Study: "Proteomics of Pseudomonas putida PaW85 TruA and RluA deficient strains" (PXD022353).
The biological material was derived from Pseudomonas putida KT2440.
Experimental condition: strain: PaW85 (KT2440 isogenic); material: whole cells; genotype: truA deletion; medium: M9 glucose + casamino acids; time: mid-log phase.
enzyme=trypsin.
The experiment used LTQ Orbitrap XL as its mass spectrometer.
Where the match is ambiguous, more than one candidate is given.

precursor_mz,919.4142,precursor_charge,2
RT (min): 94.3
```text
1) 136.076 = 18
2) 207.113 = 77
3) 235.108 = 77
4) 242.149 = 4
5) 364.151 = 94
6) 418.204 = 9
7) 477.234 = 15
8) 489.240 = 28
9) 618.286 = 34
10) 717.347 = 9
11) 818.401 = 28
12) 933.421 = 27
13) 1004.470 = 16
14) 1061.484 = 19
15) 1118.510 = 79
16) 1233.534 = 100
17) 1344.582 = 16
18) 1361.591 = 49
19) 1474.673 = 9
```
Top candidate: AYELQDGGADTVEANER
ID confidence: 99%
Modifications: none | Calculated monoisotopic mass: 1836.8126 Da | Matched intensity: 100% | Bonds covered: 13 of 16 | Species: Pseudomonas putida | Observed mass: 1836.814 Da | Stretches of unproven order: A1-Y2, N15-R17
Assigned peaks:
136.08,immonium Y
207.11,a2
235.11,b2
242.15,int. LQ
364.15,b3
418.20,y3
477.23,b4
489.24,y4
618.29,y5
717.35,y6
818.40,y7
933.42,y8
1004.47,y9
1061.48,y10
1118.51,y11
1233.53,y12
1344.58,y13-NH3
1361.59,y13
1474.67,y14